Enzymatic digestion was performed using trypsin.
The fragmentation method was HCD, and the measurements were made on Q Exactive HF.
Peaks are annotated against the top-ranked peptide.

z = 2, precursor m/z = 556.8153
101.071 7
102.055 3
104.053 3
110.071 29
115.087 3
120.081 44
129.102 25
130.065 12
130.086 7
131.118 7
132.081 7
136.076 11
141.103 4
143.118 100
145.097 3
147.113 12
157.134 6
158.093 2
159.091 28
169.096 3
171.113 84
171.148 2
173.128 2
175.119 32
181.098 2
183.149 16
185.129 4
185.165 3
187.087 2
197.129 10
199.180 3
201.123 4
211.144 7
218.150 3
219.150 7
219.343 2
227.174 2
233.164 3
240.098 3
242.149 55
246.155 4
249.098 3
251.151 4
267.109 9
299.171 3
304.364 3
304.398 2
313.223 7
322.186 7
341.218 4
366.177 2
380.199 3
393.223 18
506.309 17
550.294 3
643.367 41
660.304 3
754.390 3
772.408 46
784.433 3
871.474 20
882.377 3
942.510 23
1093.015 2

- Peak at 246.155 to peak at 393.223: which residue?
  Delta = 147.068; match: phenylalanine (F) (residue mass 147.068).

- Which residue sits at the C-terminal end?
  Arginine, R.

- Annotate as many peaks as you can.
  * 175.12 = y1 +R
* 246.16 = y2 +A
* 393.22 = y3 +F
* 506.31 = y4 +L
* 643.37 = y5 +H
* 322.19 = y5²⁺
* 772.41 = y6 +E
* 871.47 = y7 +V
* 942.51 = y8 +A
* 171.11 = b2 +GL
* 242.15 = b3 +A
* 341.22 = b4 +V
* 158.09 = y1-NH3
* 143.12 = a2
* 313.22 = a4
* 157.13 = internal LA-CO
* 185.13 = internal LA
* 249.10 = internal EH-H2O
* 251.15 = internal HL
* 267.11 = internal EH
* 366.18 = internal VEH
* 102.06 = Imm-E
* 110.07 = Imm-H
* 120.08 = Imm-F

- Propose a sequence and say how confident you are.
  GLAVEHLFAR
Confidence: 0.99

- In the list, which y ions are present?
  y1, y2, y3, y4, y5, y6, y7 and y8.

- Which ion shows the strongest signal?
  Identity of m/z 143.118: a2 - the first 2 residues (GL), charge 1+, minus CO.

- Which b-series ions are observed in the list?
  b2, b3 and b4.

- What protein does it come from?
  Sucrose phosphatase-like domain-containing protein (PCOR1329_LOCUS63888, A0ABN9W7S5, Prorocentrum cordatum), residues 134 to 143.